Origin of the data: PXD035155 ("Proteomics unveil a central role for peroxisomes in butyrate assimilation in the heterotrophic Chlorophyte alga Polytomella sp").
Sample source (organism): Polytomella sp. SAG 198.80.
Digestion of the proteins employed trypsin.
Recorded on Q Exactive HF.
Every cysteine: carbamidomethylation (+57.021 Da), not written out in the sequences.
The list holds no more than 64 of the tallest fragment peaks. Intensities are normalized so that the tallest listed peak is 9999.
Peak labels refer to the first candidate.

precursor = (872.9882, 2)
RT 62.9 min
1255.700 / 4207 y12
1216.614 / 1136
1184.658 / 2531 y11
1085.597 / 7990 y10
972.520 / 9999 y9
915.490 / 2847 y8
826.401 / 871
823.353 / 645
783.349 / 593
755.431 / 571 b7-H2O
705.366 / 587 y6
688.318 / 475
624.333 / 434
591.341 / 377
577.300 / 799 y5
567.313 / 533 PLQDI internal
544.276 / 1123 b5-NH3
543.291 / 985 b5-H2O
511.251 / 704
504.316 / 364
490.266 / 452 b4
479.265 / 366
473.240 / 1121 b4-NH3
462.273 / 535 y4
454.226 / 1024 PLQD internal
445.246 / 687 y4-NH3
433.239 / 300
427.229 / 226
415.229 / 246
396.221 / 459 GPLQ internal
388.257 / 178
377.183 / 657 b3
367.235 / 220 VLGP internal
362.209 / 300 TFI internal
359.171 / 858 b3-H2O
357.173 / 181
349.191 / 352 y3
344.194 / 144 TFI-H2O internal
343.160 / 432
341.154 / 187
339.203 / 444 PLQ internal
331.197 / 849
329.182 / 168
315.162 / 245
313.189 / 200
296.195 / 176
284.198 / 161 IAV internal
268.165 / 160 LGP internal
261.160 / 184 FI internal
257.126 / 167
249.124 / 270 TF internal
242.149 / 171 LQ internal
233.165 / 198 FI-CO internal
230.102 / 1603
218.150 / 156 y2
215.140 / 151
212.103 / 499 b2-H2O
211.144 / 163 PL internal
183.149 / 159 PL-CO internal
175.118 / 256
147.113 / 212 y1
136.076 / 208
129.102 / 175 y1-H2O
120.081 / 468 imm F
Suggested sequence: QTFIAVLGPLQDIMAK (confidence 99%)
Theoretical neutral mass: 1743.9593 Da
Matched intensity: 78%
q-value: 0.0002
Order not shown by the fragments: Q1-F3, P9-L10